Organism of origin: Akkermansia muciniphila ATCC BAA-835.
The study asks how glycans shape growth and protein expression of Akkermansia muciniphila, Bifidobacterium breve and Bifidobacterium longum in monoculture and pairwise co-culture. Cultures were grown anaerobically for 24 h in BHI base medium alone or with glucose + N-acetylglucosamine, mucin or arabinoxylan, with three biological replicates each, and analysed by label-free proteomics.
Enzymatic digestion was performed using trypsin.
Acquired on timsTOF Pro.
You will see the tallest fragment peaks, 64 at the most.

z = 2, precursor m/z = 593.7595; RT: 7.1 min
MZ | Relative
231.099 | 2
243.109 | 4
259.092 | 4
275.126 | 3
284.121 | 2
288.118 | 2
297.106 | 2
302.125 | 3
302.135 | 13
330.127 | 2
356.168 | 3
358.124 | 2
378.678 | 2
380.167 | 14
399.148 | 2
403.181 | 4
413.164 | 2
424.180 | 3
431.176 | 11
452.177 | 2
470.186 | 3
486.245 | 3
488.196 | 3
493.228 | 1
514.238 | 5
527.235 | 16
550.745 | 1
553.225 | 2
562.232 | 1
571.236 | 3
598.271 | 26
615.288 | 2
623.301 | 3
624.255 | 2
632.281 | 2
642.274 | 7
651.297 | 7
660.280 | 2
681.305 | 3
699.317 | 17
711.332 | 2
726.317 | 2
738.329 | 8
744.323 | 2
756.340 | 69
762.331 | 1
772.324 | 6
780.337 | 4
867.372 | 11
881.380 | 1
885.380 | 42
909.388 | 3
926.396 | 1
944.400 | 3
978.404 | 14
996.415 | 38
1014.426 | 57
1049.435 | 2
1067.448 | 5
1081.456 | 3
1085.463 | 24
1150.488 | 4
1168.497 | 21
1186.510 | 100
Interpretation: TAEEGTAFHHS
Reliability: near certain, 99%
Modified residues: none
Formula: C50H71N15O19
Calculated mass: 1185.5051 Da
Mass error: -0.5 ppm
Intensity explained: 83%
Cleavages seen: 10 of 10
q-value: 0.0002
Source protein: Glutamate decarboxylase (Amuc_0372, B2UN99)
Residues: 456-466
Neutral mass: 1185.504 Da
Residues the ladder does not order: none
Fragment annotation: 231.099: internal EE-CO, 243.109: y2, 259.092: internal EE, 275.126: internal HH, 284.121: b3-H2O, 288.118: internal EGT, 302.135: b3, 330.127: internal AEE, 356.168: internal AFH, 378.678: y7^2+, 380.167: y3, 403.181: a4, 413.164: b4-H2O, 431.176: b4, 470.186: b5-H2O, 488.196: b5, 493.228: internal AFHH, 527.235: y4, 571.236: b6-H2O, 598.271: y5, 642.274: b7-H2O, 660.280: b7, 681.305: y6-H2O, 699.317: y6, 738.329: y7-H2O, 756.340: y7, 867.372: y8-H2O, 885.380: y8, 926.396: b9-H2O, 944.400: b9, 996.415: y9-H2O, 1014.426: y9, 1067.448: y10-H2O, 1081.456: b10, 1085.463: y10, 1186.510: precursor